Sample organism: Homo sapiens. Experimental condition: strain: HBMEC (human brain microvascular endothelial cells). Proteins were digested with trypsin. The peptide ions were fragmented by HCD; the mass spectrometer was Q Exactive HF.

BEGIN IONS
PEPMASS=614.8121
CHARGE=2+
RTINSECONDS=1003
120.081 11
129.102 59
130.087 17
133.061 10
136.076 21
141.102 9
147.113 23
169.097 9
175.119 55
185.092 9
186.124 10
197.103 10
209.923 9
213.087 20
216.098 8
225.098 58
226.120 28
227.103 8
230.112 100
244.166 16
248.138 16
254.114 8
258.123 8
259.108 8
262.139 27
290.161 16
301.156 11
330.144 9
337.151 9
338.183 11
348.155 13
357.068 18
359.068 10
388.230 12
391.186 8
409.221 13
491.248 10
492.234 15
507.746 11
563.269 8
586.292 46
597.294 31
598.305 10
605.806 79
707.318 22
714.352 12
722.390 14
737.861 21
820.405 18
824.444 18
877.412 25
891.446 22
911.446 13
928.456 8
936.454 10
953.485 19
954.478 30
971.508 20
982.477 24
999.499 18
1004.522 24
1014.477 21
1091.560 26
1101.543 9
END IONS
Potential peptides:
- HSLALGSATEDK, probability 99%
PTMs: none | Formula: C51H85N15O20 | Calculated mass: 1227.6095 Da | Error: +0.1 ppm | Backbone bonds with an ion: 11 of 11 | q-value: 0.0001 | Protein: Nucleoporin NUP188 (NUP188, Q5SRE5) | Protein positions: 1251-1262
Peak labels:
mz,ion
129.102,y_1-H2O
130.087,y_1-NH3
147.113,y_1
197.103,a_2
216.098,GSA internal
225.098,b_2
262.139,y_2
290.161,b_6 2+
338.183,b_3
391.186,y_3
409.221,b_4
492.234,y_4
563.269,y_5
605.806,prec-H2O 2+
707.318,y_7
820.405,y_8
891.446,y_9
1004.522,y_10
1091.560,y_11